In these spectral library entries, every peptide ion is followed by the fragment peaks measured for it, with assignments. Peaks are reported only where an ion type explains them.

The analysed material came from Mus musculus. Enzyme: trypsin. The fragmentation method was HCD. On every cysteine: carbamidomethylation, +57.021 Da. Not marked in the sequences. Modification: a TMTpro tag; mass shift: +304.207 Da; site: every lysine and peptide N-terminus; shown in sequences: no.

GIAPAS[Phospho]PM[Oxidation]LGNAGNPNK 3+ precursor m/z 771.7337
243.109	49	int(GNA)
245.095	63	int(PM[Oxidation])
305.214	110	cleaved tag
331.711	132	y3 2+
362.235	100	b1
447.324	70	a2
451.319	279	y1
475.319	290	b2
518.361	58	a3
546.356	999	b3
548.334	49	y2-NH3
565.362	143	y2
580.182	26	int(PAS[Phospho]PM[Oxidation])
644.405	41	y3-H2O
645.385	26	y3-NH3
662.414	800	y3
686.450	29	a5
714.445	83	b5
776.456	67	y4
783.466	263	b6-H3PO4
833.477	140	y5
904.515	52	y6
1018.557	23	y7
1058.549	31	y8-NH3
1075.577	40	y8
Conf.: 0.99

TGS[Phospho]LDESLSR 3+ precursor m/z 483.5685
245.124	317	y2-NH3
262.151	421	y2
406.261	425	b1
462.266	999	y4
463.284	267	b2
591.309	429	y5
706.334	526	y6
760.414	344	b5-H3PO4
Conf.: 0.99